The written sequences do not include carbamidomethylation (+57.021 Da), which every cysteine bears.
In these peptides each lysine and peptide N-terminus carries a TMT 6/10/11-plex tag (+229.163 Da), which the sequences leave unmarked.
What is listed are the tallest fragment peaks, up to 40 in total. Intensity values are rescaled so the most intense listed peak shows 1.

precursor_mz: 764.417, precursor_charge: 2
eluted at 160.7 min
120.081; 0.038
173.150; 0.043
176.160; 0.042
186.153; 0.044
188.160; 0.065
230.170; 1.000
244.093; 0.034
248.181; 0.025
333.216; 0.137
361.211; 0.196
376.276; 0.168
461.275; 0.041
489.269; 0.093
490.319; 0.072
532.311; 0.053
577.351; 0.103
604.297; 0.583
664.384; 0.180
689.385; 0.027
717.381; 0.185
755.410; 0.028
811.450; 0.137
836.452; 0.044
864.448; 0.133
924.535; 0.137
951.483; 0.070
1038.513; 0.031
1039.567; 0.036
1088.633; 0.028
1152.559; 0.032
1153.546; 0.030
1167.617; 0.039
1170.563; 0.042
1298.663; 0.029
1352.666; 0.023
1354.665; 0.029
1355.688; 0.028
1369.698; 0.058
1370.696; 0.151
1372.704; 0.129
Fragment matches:
  376.276 y1+
  490.319 y2+
  577.351 y3+
  664.384 y4+
  811.450 y5+
  924.535 y6+
  1039.567 y7+
  1167.617 y8+
  361.211 b1+
  489.269 b2+
  604.297 b3+
  717.381 b4+
  864.448 b5+
  951.483 b6+
  1038.513 b7+
  1152.559 b8+
  333.216 a1+
  461.275 a2+
  689.385 a4+
  836.452 a5+
  755.410 precursor-H2O++
  244.093 internal-QD
  120.081 Imm-F
  230.170 whole tag
  1153.546 b8+ M+1
Candidates, best first:
1. MQDLFSSNK - 99%
PTMs: only the fixed ones; Molecular formula: C61[13C]8H112N14[15N]2O20S; Theoretical neutral mass: 1526.8169 Da; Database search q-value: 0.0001

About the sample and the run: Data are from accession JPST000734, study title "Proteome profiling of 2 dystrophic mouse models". The biological material was derived from Mus musculus. Conditions of this sample: strain: C57BL/6 background; material: tibialis anterior muscle; health: mixed: healthy and Duchenne muscular dystrophy models; time: 80 weeks of age; multiplexed genotypes: wild type, mdx, mdx52 (3 mice each). Protein cleavage by trypsin. The instrument in this experiment was Q Exactive; ions were fragmented by HCD.